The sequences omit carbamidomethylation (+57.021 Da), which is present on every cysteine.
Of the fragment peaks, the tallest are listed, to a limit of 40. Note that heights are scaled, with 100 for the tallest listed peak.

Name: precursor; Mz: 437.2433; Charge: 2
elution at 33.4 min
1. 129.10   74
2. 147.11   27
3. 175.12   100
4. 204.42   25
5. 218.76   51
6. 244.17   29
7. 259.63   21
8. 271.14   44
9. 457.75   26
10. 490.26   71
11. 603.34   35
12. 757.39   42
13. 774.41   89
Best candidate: VGNITVDR [very high]
Chemical formula: C36H64N12O13
Calculated mass: 872.4716 Da
Precursor error: +0.5 ppm
Intensity explained: 72%
Backbone bonds with an ion: 4 of 7
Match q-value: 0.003
Taxon: Aspergillus fumigatus
Order taken from the database: G2-N3, T5-D7
Annotation:
1. 129.10   74 a2+
2. 147.11   27 unknown
3. 175.12   100 y1+
4. 204.42   25 unknown
5. 218.76   51 unknown
6. 244.17   29 unknown
7. 259.63   21 unknown
8. 271.14   44 b3+
9. 457.75   26 unknown
10. 490.26   71 y4+
11. 603.34   35 y5+
12. 757.39   42 y7-NH3+
13. 774.41   89 y7+

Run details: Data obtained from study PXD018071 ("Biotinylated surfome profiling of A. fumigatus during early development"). Sample from Aspergillus fumigatus CEA10. Sample details: strain: CEA10; extract: SDS buffer extract. Digestion was done with trypsin. The peptides were measured on Q Exactive HF.